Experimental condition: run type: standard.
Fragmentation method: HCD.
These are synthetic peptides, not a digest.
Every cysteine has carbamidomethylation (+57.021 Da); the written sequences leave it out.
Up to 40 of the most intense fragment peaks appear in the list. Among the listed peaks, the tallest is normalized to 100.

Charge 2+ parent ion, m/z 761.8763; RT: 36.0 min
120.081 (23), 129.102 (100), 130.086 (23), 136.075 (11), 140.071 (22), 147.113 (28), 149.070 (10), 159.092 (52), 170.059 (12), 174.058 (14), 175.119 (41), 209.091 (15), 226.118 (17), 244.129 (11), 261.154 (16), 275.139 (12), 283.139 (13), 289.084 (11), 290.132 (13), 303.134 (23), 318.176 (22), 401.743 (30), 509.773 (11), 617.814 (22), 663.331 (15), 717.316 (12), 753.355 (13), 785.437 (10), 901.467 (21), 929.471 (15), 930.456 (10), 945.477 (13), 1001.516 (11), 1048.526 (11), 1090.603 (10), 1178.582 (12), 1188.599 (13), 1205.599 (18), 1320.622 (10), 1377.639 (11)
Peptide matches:
1. WMDQRLVFEGNK (prob. 99%)
Calculated monoisotopic mass: 1521.7398 Da; Error: -1.2 ppm; Matched intensity: 51%; Bonds covered: 6 of 11; Observed mass: 1521.738 Da; Order not shown by the fragments: W1-D3, Q4-R5, L6-V7, F8-E9
Fragment matches: 120.08 imm F | 129.10 y1-H2O | 130.09 y1-NH3 | 147.11 y1 | 159.09 imm W | 244.13 y2-NH3 | 261.15 y2 | 290.13 a2 | 318.18 y3 | 717.32 b5 | 753.36 precursor-NH3(2+) | 901.47 a7 | 929.47 b7 | 1090.60 y9 | 1188.60 y10-NH3 | 1205.60 b9